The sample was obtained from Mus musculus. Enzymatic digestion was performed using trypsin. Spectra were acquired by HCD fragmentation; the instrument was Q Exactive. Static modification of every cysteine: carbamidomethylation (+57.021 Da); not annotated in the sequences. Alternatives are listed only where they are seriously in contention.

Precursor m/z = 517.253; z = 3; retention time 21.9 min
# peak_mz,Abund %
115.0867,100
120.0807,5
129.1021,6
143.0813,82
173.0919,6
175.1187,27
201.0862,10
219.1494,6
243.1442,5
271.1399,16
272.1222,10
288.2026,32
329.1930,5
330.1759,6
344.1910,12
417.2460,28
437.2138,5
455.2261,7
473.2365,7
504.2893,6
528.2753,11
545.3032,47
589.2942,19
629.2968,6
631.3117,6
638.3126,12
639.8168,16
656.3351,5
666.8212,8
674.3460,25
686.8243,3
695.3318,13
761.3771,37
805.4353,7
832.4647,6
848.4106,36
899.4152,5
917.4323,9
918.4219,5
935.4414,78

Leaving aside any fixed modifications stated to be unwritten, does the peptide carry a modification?
Yes. Mods: a diglycine remnant of ubiquitin on K5.

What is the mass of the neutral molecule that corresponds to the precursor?
It comes to 1548.737 Da, via (m/z − 1.00728) × 3.

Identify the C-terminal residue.
R, arginine.

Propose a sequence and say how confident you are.
1) AAETK[+114.0429]SSSEQELR (confident, 99%)

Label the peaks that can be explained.
115.0867	a2
143.0813	b2
935.4414	y8
545.3032	y4
761.3771	y6
848.4106	y7
288.2026	y2
417.2460	y3
175.1187	y1
674.3460	y5
589.2942	y9(2+)
639.8168	y10(2+)
695.3318	y11-18(2+)
344.1910	int TK[+114.0429]
528.2753	y4-17
201.0862	int AE
272.1222	b3
917.4323	y8-18
455.2261	int ETK[+114.0429]-18
473.2365	int ETK[+114.0429]
173.0919	int AE-28
330.1759	int K[+114.0429]S
656.3351	y5-18
918.4219	y8-17

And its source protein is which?
Endophilin-B1 (Sh3glb1, Q9JK48), residues 184 to 196.